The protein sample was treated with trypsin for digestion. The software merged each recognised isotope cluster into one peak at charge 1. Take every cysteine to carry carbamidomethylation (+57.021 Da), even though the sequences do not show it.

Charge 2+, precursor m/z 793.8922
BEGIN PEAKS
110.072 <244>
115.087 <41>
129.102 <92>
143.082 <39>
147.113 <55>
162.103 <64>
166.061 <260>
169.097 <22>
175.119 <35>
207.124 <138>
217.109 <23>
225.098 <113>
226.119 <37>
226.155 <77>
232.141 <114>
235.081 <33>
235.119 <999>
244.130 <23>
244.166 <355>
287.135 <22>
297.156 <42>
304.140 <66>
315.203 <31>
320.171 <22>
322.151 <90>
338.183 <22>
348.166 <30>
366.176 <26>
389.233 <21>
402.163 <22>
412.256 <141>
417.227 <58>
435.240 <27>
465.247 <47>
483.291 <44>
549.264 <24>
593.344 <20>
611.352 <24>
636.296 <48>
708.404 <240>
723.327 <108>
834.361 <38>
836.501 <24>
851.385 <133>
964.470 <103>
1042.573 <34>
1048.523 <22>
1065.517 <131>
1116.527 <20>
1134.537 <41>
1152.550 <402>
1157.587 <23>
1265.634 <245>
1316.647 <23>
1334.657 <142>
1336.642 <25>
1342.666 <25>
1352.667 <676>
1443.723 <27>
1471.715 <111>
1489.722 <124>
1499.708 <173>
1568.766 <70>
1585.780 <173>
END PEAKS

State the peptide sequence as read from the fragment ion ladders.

Taking the precursor at m/z 793.8922 with its charge of 2+, we get a neutral mass of 1585.770 Da.

For the y series, read from the C-terminus and start from water plus a proton (19.018):
y1 175.119: +156.101 = R
y2 232.141: +57.022 = G
y ion 549.264: +317.123 = a mass that would fit M + W
y ion 636.296: +87.032 = S
y ion 723.327: +87.031 = S
y ion 851.385: +128.058 = Q
y ion 964.470: +113.085 = L/I
y ion 1065.517: +101.047 = T
y ion 1152.550: +87.033 = S
y ion 1265.634: +113.084 = L/I
y ion 1352.667: +87.033 = S
y ion 1489.722: +137.055 = H
Last y ion to MH+: 97.06 = P

For the b series, read from the N-terminus and start from a proton (1.007):
b2 235.119: +234.112 = a mass that would fit A + Y, or F + S, or H + P
b3 322.151: +87.032 = S

Together the steps give PHSLSTLQSS[gap 317.123]GR, with each open stretch written as its mass. L is written for L/I.

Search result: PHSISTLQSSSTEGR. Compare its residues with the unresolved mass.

STE accounts for the 317.123 gap (calc. 317.122).
Whole peptide: calculated 1585.770 Da, measured 1585.770.

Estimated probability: 0.99
Explained peaks: 175.119 -> y(1), 232.141 -> y(2), 549.264 -> y(5), 636.296 -> y(6), 723.327 -> y(7), 851.385 -> y(8), 964.470 -> y(9), 1065.517 -> y(10), 1152.550 -> y(11), 1265.634 -> y(12), 1352.667 -> y(13), 1489.722 -> y(14), 235.119 -> b(2), 322.151 -> b(3), 834.361 -> y(8)-NH3, 1134.537 -> y(11)-H2O, 1334.657 -> y(13)-H2O, 1471.715 -> y(14)-H2O, 217.109 -> b(2)-H2O, 304.140 -> b(3)-H2O, 417.227 -> b(4)-H2O, 207.124 -> a(2), 225.098 -> internal-HS, 320.171 -> internal-HSI-H2O, 338.183 -> internal-HSI, 110.072 -> immonium H